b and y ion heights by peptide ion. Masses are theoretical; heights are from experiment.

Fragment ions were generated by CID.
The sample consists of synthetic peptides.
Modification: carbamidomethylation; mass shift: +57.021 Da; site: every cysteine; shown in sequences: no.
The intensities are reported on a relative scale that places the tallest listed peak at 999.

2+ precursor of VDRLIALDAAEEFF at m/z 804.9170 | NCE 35
313.15 285 y2
442.20 143 y3
484.29 71 b4
571.24 214 y4
584.32 143 b11^2
597.37 714 b5
642.28 143 y5
648.84 500 b12^2
668.41 357 b6
713.31 285 y6
722.38 928 b13^2
781.49 999 b7
828.34 285 y7
896.52 357 b8
941.43 143 y8
967.56 357 b9
1012.46 357 y9
1038.59 428 b10
1167.64 428 b11
1296.68 785 b12

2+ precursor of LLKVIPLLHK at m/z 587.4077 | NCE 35
227.18 50 b2
284.17 50 y2
355.27 130 b3
360.74 20 y6^2
397.26 20 y3
410.28 20 y7^2
454.34 420 b4
474.32 999 y8^2
510.34 20 y4
514.35 170 b9^2
530.87 180 y9^2
567.42 310 b5
607.39 549 y5
664.48 40 b6
720.48 669 y6
777.56 30 b7
819.55 699 y7
890.64 130 b8
947.64 160 y8
1027.70 110 b9

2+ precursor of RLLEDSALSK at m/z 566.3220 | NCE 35
234.14 390 y2
270.19 10 b2
347.23 140 y3
357.69 10 b6^2
383.28 50 b3
393.21 20 b7^2
418.27 40 y4
449.75 20 b8^2
488.27 20 y9^2
493.27 80 b9^2
505.30 739 y5
512.32 160 b4
620.33 100 y6
627.35 999 b5
714.38 110 b6
749.37 30 y7
785.42 669 b7
862.45 30 y8
898.50 949 b8
975.54 60 y9
985.53 360 b9

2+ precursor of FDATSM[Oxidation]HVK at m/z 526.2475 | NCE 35
246.18 78 y2
263.10 455 b2
309.16 11 y5^2
334.14 144 b3
359.68 44 y6^2
383.24 78 y3
395.20 999 y7^2
435.19 67 b4
452.71 222 y8^2
453.19 89 b8^2
617.31 411 y5
669.25 11 b6
718.36 411 y6
789.39 566 y7
806.31 122 b7
904.42 78 y8
905.38 266 b8

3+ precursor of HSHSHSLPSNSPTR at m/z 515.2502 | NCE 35
225.10 30 b2
293.63 80 b5^2
337.14 170 b6^2
362.16 60 b3
373.22 40 y3
379.69 839 y7^2
393.69 440 b7^2
436.24 80 y8^2
442.21 30 b8^2
449.19 20 b4
460.25 40 y4
485.73 20 b9^2
542.75 20 b10^2
548.28 10 y10^2
574.29 70 y5
586.25 50 b5
591.80 30 y11^2
660.33 80 y12^2
661.33 80 y6
673.28 30 b6
703.84 90 y13^2
758.38 999 y7
786.36 200 b7
871.46 30 y8
958.50 40 y9

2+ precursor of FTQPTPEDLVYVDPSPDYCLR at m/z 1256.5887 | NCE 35
575.28 20 b5
611.30 50 y4
801.38 10 b7
823.38 90 y6
910.41 20 y7
916.40 40 b8
969.45 40 y16^2
1007.46 999 y8
1029.49 30 b9
1068.50 340 y18^2
1122.49 619 y9
1128.56 150 b10
1132.53 70 y19^2
1221.56 150 y10
1291.62 50 b11
1384.62 400 y11
1390.69 220 b12
1483.69 80 y12
1505.72 350 b13
1596.77 50 y13
1689.80 50 b15
1711.80 20 y14
1901.88 20 b17
1937.89 130 y16